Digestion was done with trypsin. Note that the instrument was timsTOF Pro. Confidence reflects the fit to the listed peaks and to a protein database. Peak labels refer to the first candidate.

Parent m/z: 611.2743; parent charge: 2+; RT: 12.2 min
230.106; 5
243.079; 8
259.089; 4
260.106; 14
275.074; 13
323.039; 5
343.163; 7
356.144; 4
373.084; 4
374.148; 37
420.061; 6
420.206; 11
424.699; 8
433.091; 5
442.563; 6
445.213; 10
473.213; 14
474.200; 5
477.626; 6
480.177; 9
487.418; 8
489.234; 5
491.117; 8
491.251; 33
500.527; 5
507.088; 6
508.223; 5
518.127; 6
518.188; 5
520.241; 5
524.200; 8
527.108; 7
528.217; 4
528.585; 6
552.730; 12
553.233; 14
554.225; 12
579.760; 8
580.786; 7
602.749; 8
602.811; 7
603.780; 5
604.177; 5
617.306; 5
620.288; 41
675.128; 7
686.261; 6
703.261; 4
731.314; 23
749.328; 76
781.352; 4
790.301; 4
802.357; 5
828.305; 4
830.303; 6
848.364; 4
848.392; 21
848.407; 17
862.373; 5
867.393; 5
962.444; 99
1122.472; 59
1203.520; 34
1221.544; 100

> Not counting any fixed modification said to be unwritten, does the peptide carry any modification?
Yes, the following: carbamidomethylation on C2.

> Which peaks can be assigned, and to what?
- b2, 260.106
- NVE internal, 343.163
- b3-H2O, 356.144
- b3, 374.148
- y4, 420.206
- y8(2+), 424.699
- b4, 473.213
- y5, 491.251
- y10-H2O(2+), 552.730
- y10-NH3(2+), 553.233
- precursor-NH3(2+), 602.749
- y6, 620.288
- b6, 731.314
- y7, 749.328
- y8, 848.407
- y9, 962.444
- y10, 1122.472
- precursor, 1221.544

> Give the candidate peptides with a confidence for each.
VC[+57.0215]NVEEASADK
Conf.: 0.99
Other contenders: nothing close

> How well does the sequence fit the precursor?
The calculated m/z equals 611.2744; accordingly, the error equals -0.2 ppm.